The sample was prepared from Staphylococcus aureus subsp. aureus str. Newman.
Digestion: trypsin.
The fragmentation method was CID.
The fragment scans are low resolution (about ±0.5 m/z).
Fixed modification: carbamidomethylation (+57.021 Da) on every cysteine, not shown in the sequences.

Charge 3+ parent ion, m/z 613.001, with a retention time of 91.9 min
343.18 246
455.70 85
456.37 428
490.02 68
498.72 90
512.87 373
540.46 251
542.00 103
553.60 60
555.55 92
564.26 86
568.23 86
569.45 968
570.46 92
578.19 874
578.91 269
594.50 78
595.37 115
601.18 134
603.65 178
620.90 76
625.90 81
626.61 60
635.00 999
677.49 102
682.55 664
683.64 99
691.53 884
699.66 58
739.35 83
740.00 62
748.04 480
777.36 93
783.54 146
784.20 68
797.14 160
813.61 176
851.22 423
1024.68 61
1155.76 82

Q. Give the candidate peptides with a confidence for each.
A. K(+8.01)FGVHGENFMILLASR(+10.01)
Confidence in the match: confident

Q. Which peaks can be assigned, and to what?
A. 343.18 y3, 456.37 y4, 512.87 b9++, 569.45 y5, 570.46 y5 isotope, 578.19 b10++, 625.90 b11-H2O++, 635.00 b11++, 682.55 y6, 683.64 y6 isotope, 691.53 b12++, 699.66 y12++, 748.04 b13++, 777.36 y14++, 783.54 b14++, 813.61 y7, 851.22 y15++, 1024.68 b9, 1155.76 b10

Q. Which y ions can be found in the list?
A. y3, y4, y5, y6, y7, y12, y14 and y15.

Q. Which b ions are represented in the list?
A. b9, b10, b11, b12, b13 and b14.